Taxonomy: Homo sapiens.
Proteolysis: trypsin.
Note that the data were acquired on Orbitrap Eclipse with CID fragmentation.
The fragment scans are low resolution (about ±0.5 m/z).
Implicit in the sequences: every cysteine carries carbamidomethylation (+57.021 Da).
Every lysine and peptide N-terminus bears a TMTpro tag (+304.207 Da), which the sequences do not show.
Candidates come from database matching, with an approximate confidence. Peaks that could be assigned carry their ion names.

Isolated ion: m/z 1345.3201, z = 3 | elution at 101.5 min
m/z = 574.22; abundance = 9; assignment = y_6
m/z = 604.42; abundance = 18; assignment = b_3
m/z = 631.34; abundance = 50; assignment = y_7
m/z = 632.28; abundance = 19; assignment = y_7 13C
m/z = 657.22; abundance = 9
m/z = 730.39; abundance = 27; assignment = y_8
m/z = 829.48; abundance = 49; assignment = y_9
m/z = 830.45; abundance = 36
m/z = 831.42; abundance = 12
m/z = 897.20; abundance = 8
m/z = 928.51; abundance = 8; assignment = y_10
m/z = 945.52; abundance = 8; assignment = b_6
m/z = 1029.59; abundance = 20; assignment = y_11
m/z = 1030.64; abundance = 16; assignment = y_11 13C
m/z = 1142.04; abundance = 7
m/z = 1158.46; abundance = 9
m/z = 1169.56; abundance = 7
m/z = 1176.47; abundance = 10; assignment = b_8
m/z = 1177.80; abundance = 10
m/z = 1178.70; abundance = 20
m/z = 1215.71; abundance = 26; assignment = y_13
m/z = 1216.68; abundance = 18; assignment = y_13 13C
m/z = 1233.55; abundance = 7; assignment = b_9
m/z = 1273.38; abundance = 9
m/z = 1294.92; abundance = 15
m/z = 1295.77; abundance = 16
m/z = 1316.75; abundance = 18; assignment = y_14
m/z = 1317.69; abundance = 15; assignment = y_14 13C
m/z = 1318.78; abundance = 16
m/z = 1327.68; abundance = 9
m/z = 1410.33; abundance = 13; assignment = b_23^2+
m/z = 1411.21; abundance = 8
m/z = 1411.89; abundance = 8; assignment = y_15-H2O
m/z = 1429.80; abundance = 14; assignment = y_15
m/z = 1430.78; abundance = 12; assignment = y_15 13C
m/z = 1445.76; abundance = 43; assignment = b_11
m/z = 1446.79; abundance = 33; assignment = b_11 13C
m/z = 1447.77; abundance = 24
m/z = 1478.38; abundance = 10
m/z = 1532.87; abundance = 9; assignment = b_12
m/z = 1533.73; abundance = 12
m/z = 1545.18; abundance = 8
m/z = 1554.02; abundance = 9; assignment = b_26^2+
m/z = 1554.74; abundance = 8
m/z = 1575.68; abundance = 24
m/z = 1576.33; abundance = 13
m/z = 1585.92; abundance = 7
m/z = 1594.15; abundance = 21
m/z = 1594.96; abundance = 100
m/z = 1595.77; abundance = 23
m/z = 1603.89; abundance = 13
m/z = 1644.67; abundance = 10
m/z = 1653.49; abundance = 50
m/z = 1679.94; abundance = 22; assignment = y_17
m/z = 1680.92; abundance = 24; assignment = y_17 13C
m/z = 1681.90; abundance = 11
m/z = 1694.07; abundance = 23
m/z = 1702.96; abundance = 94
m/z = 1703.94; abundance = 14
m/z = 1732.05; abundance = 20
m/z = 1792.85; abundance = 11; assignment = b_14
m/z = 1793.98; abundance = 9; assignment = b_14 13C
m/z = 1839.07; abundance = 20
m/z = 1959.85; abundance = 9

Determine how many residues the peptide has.
A total of 36 residues.

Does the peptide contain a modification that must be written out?
No.

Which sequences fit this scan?
LGEPEDCAGIVSFLCSEDASYITGETVVVGGGTPSR
P(correct): 99%
Runners-up: none in contention

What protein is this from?
Dehydrogenase/reductase SDR family member 4 (DHRS4, Q9BTZ2), residues 242 to 277.

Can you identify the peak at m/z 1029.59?
The peak at m/z 1029.59 comes from y_11, that is, the last 11 residues (TVVVGGGTPSR), charge 1+.

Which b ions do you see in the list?
b3, b6, b8, b9, b11, b12, b14, b23 and b26.

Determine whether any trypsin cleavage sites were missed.
None.